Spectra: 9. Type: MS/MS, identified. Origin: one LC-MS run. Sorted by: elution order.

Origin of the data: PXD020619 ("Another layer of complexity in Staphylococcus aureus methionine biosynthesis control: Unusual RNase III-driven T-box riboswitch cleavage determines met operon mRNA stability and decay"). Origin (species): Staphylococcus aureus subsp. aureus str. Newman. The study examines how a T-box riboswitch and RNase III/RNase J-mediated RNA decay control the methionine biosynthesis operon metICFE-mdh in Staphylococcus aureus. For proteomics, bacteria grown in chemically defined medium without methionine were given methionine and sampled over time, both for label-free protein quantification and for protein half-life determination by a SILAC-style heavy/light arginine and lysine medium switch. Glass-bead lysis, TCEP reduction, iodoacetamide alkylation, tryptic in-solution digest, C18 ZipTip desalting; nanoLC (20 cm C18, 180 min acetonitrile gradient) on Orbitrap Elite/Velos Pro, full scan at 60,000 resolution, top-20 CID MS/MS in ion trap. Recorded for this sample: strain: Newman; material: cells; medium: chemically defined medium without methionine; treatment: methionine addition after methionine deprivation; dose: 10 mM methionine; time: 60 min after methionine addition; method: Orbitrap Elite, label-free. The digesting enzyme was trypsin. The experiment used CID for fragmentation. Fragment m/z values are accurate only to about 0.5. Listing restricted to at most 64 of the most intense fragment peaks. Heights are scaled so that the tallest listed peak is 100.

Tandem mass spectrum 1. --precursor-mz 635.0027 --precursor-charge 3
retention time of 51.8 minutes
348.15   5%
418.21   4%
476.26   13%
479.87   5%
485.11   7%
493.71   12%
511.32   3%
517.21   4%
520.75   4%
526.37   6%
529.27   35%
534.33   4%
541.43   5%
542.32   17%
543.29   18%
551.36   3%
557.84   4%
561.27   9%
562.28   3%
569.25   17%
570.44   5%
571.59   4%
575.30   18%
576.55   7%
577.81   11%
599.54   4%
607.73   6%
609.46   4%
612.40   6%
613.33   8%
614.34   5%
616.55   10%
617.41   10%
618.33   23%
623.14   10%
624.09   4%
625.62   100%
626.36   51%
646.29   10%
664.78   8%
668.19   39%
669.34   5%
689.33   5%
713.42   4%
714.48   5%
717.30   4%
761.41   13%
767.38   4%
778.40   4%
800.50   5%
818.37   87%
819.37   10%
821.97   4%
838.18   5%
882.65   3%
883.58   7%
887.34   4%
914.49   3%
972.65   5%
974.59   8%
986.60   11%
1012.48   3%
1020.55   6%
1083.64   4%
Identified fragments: {"y8": 818.37, "y13^2": 668.19, "y12^2": 618.33, "b10^2": 543.29, "y5": 575.30, "b5": 569.25, "y4": 476.26, "y7": 761.41, "b9^2": 493.71, "b9": 986.60, "y6": 646.29, "y8 M+1": 819.37, "y11^2": 561.27, "b13^2": 664.78, "y10": 974.59, "b5 M+1": 570.44, "b14^2": 714.48, "y3": 348.15, "b15^2": 778.40, "y14^2": 717.30, "b5-18": 551.36}
Putative peptide: IDKIVVNM(ox)GVGDAVQNSK
Probability: 99%
Molecular formula: C80H139N23O28S; From protein: Large ribosomal subunit protein uL5 (rplE, A6QJ80); Species: Staphylococcus aureus; Precursor neutral mass: 1901.986 Da

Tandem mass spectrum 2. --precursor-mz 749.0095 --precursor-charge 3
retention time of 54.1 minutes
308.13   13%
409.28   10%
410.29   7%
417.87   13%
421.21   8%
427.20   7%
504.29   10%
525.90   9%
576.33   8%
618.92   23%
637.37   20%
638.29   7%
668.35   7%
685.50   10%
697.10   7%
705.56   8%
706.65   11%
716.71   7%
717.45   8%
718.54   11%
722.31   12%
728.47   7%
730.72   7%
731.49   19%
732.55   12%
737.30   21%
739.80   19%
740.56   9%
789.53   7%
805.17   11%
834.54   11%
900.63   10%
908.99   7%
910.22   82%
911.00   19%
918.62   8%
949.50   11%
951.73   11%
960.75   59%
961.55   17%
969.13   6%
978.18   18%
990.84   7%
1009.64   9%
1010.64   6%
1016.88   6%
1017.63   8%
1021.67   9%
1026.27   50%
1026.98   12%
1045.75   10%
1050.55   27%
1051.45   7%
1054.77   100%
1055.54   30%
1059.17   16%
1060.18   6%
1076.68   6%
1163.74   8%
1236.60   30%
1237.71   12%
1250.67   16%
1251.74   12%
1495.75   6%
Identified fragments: {"y19^2": 1054.77, "y16^2": 910.22, "y17^2": 960.75, "y18^2": 1026.27, "y11": 1236.60, "y9": 1050.55, "y11^2": 618.92, "b6": 637.37, "b17^2": 978.18, "b3-18": 308.13, "y7^2": 417.87, "y11 M+1": 1237.71, "y17-18^2": 951.73, "y7": 834.54, "b13^2": 706.65, "y14^2": 805.17, "y8": 949.50, "b4-18": 409.28, "y19-18^2": 1045.75, "y9^2": 525.90, "b18^2": 1021.67, "b9": 1009.64, "y5": 576.33, "y6": 705.56, "y12^2": 668.35, "b6 M+1": 638.29, "y9 M+1": 1051.45, "b4": 427.20, "b17-18^2": 969.13, "y13": 1495.75, "b9 M+1": 1010.64}
Putative peptide: HGMTPIIC(cam)VGETDEERESGK
Probability: 99%
Molecular formula: C91H149N27O35S2; From protein: Triosephosphate isomerase (tpiA, A6QF83); Species: Staphylococcus aureus; Precursor neutral mass: 2244.007 Da

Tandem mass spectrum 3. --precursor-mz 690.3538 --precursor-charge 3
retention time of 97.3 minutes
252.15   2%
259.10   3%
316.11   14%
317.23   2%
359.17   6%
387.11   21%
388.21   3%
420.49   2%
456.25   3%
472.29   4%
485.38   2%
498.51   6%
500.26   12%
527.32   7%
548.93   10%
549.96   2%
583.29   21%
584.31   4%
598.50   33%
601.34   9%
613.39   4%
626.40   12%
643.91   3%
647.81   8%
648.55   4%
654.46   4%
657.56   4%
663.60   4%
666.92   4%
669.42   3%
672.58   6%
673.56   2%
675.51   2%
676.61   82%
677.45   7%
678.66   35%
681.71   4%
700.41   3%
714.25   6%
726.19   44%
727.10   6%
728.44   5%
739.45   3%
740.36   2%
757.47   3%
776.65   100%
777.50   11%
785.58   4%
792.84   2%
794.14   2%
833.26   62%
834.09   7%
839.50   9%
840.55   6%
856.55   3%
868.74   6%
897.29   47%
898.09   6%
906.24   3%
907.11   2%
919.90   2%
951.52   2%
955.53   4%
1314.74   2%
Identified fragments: {"y14^2": 776.65, "y12^2": 676.61, "y15^2": 833.26, "y17^2": 897.29, "y13^2": 726.19, "y10^2": 598.50, "b4-18": 387.11, "b3-18": 316.11, "b5-18": 500.26, "y9^2": 548.93, "y7": 839.50, "b6-18": 601.34, "y11^2": 647.81, "y16^2": 868.74, "y7 M+1": 840.55, "b10-18": 955.53, "b2-18": 259.10, "b7-18": 700.41, "b4-18 M+1": 388.21}
Putative peptide: EM(ox)GALTVGVVTRPFSFEGR
Probability: 99%
Molecular formula: C91H145N25O28S; Precursor neutral mass: 2068.040 Da

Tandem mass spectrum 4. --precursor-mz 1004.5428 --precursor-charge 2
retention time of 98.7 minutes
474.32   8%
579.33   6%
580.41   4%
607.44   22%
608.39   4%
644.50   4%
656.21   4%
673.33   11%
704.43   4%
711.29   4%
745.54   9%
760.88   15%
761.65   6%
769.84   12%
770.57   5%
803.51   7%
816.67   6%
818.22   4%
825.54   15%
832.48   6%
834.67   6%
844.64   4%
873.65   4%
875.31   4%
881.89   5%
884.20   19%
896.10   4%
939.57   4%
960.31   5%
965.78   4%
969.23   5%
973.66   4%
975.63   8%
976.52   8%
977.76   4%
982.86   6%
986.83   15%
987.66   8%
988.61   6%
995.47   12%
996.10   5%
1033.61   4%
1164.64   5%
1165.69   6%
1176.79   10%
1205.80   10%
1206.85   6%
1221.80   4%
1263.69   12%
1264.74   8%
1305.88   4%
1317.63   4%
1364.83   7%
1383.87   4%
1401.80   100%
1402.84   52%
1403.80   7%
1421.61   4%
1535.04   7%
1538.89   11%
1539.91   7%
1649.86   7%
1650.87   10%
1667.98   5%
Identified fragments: {"y13": 1401.80, "y13 M+1": 1402.84, "b5": 607.44, "y16^2": 884.20, "b15^2 or y15-18^2": 825.54, "b11": 1263.69, "y14^2": 769.84, "parent-18^2": 995.47, "y14": 1538.89, "y15-17": 1650.87, "y11": 1205.80, "y7": 745.54, "y4": 474.32, "y9": 975.63, "b11 M+1": 1264.74, "y14 M+1": 1539.91, "b7": 803.51, "b12": 1364.83, "b15": 1649.86, "a5": 579.33, "y11 M+1": 1206.85, "y15^2": 834.67, "b10": 1164.64, "y15": 1667.98, "b9": 1033.61, "b5 M+1": 608.39, "y8": 844.64, "y13-18": 1383.87, "b6": 704.43, "y6": 644.50}
Putative peptide: IQVEHPVTEMVTGIDLVK
Probability: 99%
Molecular formula: C89H150N22O28S; Precursor neutral mass: 2007.071 Da

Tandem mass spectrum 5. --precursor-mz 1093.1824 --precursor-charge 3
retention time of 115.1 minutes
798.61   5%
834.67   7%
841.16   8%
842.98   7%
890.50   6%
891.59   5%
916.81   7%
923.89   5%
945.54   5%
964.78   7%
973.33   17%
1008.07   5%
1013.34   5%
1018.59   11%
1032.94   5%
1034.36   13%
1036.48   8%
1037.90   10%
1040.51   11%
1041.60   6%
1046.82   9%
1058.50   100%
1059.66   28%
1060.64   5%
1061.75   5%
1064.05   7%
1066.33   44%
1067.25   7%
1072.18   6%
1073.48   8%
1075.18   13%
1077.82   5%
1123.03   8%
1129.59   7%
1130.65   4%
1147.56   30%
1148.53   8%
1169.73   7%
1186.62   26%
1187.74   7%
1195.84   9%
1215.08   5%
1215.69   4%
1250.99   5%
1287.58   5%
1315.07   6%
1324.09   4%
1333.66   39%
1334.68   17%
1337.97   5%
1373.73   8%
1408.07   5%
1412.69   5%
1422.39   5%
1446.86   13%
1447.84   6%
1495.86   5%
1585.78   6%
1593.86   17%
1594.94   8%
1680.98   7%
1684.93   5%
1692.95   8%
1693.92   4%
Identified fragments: {"y11": 1058.50, "y20^2": 1066.33, "y13": 1333.66, "b10": 1147.56, "y11 M+1": 1059.66, "y12": 1186.62, "b17^2": 973.33, "y15": 1593.86, "y13 M+1": 1334.68, "y14": 1446.86, "y11-18": 1040.51, "b18-18^2 or b18-17^2": 1037.90, "b18^2": 1046.82, "y16": 1692.95, "y21^2": 1123.03, "b10 M+1": 1148.53, "y15 M+1": 1594.94, "b15^2": 842.98, "y12 M+1": 1187.74, "b10-18": 1129.59, "b14": 1585.78, "y14 M+1": 1447.84, "y9": 890.50, "y23^2": 1215.08, "b15": 1684.93, "y16 M+1": 1693.92, "b10-18 M+1": 1130.65}
Putative peptide: C(cam)KDMQDAGQLPQNVVFIFQPAEETGGGANR
Probability: 90%
Molecular formula: C139H217N41O47S2; From protein: Uncharacterized hydrolase SAV1398 (SAV1398, Q99U87); Species: Staphylococcus aureus; Precursor neutral mass: 3276.525 Da

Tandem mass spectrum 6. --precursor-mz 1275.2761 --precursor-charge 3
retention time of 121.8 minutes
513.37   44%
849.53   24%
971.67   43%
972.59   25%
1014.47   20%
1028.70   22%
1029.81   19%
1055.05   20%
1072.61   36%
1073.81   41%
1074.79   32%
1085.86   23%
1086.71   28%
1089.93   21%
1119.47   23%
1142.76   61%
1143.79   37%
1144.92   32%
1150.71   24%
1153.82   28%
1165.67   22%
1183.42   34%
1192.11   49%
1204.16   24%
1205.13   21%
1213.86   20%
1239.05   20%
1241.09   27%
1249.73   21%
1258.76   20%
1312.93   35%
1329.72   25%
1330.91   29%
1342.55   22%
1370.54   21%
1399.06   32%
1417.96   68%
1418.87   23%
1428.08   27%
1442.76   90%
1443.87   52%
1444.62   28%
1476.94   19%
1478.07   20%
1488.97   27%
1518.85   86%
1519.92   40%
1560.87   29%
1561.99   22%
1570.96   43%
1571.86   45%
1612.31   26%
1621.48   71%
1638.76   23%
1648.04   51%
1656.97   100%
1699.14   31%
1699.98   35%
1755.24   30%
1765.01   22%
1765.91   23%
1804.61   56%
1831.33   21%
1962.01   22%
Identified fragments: {"b13": 1442.76, "y18": 1518.85, "y17": 1417.96, "y14": 1142.76, "b13 M+1": 1443.87, "b14 M+1": 1571.86, "y5": 513.37, "b14": 1570.96, "y11": 971.67, "y18 M+1": 1519.92, "y14 M+1": 1143.79, "b16 M+1": 1699.98, "b27^2": 1399.06, "b16": 1699.14, "y16": 1330.91, "b21^2": 1153.82, "b12": 1329.72, "y11 M+1": 972.59, "b22^2": 1204.16, "y17 M+1": 1418.87, "y13": 1085.86, "y20 M+1": 1765.91, "y12": 1028.70, "y20": 1765.01, "b26^2": 1370.54, "b9": 1014.47, "b29^2": 1478.07, "b11": 1258.76}
Putative peptide: AAEESREQIEDAIQGADM(ox)VFVTSGMGGGTGTGAAPVVAK
Probability: 90%
Molecular formula: C159H259N45O60S2; Precursor neutral mass: 3822.806 Da

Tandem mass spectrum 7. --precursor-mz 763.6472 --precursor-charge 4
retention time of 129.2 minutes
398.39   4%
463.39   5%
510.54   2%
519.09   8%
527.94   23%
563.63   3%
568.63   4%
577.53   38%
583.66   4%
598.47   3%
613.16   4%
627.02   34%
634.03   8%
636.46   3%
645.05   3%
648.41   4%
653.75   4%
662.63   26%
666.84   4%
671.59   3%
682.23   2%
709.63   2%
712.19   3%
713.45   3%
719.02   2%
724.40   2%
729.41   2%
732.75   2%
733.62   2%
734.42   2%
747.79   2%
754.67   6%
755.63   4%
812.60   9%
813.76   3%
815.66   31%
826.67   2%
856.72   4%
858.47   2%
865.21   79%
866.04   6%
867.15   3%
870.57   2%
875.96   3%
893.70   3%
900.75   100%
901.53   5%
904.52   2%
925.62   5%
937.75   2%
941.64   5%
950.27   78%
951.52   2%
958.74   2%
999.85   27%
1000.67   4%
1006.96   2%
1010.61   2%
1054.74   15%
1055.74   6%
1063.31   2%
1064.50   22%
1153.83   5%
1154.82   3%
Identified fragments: {"y16^2": 900.75, "y15^2": 865.21, "y17^2": 950.27, "b11^2": 627.02, "y14^2": 815.66, "y18^2": 999.85, "b12^2": 662.63, "b9^2": 527.94, "y19^2": 1064.50, "b9": 1054.74, "b7": 812.60, "b9 M+1": 1055.74, "b10": 1153.83, "b8": 925.62, "b3": 398.39, "b13^2": 712.19, "b10 M+1": 1154.82, "b7 M+1": 813.76, "b15^2": 826.67, "y4": 510.54}
Putative peptide: RIQEVEGLEVVAVNDLTDDDM(ox)LAHLLK
Probability: 90%
Molecular formula: C131H219N35O46S; Precursor neutral mass: 3050.560 Da

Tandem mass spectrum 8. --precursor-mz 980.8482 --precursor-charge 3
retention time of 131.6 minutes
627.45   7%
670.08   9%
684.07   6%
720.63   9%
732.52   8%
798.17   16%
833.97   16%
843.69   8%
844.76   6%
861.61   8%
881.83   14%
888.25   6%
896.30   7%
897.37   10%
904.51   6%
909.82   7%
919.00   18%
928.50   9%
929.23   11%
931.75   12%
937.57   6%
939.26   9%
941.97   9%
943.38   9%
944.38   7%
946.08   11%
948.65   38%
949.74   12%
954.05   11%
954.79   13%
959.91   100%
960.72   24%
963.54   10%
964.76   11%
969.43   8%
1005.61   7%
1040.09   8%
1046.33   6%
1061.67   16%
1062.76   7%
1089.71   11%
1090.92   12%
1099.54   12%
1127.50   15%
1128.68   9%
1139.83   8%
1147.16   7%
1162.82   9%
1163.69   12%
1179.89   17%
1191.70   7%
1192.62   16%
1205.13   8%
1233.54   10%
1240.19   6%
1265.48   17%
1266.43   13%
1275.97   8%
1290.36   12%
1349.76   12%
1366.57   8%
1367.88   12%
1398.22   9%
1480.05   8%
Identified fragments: {"y8": 948.65, "y22^2": 1265.48, "b14^2": 798.17, "y9": 1061.67, "y20^2": 1127.50, "y8 M+1": 949.74, "y25^3": 943.38, "y10": 1162.82, "y7": 861.61, "y6": 732.52, "b12": 1366.57, "y9 M+1": 1062.76, "b11^2": 627.45, "y21^2": 1191.70, "b12^2": 684.07}
Putative peptide: LGQIM(ox)EGHLEEIIDALTLSEQTDKLK
Probability: 99%
Molecular formula: C127H214N32O45S; From protein: Peptide chain release factor 1 (prfA, A6QIW2); Species: Staphylococcus aureus; Precursor neutral mass: 2939.523 Da

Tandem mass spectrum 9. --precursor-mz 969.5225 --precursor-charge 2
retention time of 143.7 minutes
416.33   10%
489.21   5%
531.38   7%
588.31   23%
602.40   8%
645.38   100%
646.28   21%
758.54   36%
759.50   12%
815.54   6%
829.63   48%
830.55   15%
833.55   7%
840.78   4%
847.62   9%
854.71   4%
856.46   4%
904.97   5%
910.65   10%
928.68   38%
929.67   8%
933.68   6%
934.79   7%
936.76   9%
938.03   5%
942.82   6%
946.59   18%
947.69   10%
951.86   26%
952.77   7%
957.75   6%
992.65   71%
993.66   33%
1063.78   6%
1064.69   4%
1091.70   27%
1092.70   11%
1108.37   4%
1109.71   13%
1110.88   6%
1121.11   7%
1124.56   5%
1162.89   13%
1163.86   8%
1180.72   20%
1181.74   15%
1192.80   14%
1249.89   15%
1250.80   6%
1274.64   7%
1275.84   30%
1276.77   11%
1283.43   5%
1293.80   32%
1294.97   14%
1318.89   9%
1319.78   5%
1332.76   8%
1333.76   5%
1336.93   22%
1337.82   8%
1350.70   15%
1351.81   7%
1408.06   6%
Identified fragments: {"y6": 645.38, "y9": 992.65, "y8": 829.63, "b9-18": 928.68, "y7": 758.54, "y9 M+1": 993.66, "b12": 1293.80, "b12-18": 1275.84, "y10": 1091.70, "y5": 588.31, "y13": 1336.93, "y6 M+1": 646.28, "b11": 1180.72, "b9": 946.59, "b11 M+1": 1181.74, "y8 M+1": 830.55, "b13": 1350.70, "y12": 1249.89, "y11": 1192.80, "b12 M+1": 1294.97, "b10": 1109.71, "y7 M+1": 759.50, "b12-18 M+1": 1276.77, "y10 M+1": 1092.70, "y3": 416.33, "b9 M+1": 947.69, "b8": 847.62, "b9-18 M+1": 929.67, "b5": 602.40, "b13-18": 1332.76, "y13 M+1": 1337.82, "y4": 531.38, "b13 M+1": 1351.81, "b10 M+1": 1110.88, "b14": 1408.06, "y12 M+1": 1250.80, "b13-18 M+1": 1333.76, "b4": 489.21, "y16^2": 856.46}
Putative peptide: IIDFLSGTVYAIGGDIQR
Probability: 99%
Molecular formula: C88H140N22O27; From protein: Cell division protein SepF (sepF, A6QG89); Species: Staphylococcus aureus; Precursor neutral mass: 1937.030 Da